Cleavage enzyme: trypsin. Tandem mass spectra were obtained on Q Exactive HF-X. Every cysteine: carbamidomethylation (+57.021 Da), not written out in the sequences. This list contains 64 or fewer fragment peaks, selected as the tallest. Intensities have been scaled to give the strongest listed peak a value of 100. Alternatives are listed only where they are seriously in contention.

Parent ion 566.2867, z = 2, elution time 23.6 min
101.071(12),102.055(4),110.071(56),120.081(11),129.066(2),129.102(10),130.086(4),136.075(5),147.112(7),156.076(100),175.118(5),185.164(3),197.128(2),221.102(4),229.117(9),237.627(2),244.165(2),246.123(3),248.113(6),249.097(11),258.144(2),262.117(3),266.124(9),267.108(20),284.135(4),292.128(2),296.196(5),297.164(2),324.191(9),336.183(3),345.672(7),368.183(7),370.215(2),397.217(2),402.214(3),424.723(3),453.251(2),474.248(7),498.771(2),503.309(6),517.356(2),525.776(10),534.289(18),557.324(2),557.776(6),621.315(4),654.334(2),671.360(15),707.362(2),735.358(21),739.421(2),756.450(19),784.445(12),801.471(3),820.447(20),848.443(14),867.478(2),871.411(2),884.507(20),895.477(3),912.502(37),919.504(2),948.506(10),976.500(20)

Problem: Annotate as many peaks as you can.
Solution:
156.076 y1
284.135 y2
397.217 y3
474.248 b4
237.627 b4++
621.315 b5
735.358 b6
368.183 b6++
848.443 b7
424.723 b7++
976.500 b8
266.124 y2-H2O
267.108 y2-NH3
229.117 b4-NH3++
671.360 b6-CH4SO
784.445 b7-CH4SO
912.502 b8-CH4SO
707.362 a6
820.447 a7
948.506 a8
534.289 precursor-CH4SO++
557.776 precursor-NH3++
262.117 internal FN
101.071 imm Q
110.071 imm H
120.081 imm F

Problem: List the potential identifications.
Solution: RLGM[Oxidation]FNIQH (confidence 90%)